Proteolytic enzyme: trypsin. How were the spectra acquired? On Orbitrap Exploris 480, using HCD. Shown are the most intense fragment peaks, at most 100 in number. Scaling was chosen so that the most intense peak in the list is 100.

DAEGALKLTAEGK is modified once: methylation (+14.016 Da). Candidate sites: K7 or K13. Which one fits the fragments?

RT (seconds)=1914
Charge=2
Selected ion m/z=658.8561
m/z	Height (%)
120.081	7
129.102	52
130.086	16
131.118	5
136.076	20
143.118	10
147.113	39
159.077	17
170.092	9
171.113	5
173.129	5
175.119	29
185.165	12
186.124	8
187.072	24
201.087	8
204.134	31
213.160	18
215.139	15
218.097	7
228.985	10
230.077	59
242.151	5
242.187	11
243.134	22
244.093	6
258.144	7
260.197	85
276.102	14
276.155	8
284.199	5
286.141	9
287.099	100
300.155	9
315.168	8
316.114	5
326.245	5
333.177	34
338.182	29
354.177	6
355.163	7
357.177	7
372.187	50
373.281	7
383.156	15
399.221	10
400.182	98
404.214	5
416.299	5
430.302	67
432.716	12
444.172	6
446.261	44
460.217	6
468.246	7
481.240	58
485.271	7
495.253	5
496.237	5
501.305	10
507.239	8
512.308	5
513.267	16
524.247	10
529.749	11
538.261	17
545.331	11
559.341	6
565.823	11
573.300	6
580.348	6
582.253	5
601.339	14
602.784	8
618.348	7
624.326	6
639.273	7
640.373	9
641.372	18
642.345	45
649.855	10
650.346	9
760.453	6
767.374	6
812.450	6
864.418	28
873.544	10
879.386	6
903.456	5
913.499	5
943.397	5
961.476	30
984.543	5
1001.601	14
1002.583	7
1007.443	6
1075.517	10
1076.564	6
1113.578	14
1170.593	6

The modification must be on K7, not on K13, to fit y1 at 147.113, y2 at 204.134 and y3 at 333.177. The modification lies on K7, hence DAEGALK(+14.02)LTAEGK.

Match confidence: good
Assignments: 147.113 = y1 | 204.134 = y2 | 333.177 = y3 | 404.214 = y4 | 618.348 = y6 | 760.453 = y7 | 873.544 = y8 | 1001.601 = y10 | 501.305 = y10^2+ | 565.823 = y11^2+ | 601.339 = y12^2+ | 187.072 = b2 | 316.114 = b3 | 444.172 = b5 | 812.450 = b8 | 913.499 = b9 | 984.543 = b10 | 1113.578 = b11 | 1170.593 = b12 | 129.102 = y1-H2O | 130.086 = y1-NH3 | 186.124 = y2-H2O | 315.168 = y3-H2O | 159.077 = a2 | 649.855 = prec-H2O^2+ | 650.346 = prec-NH3^2+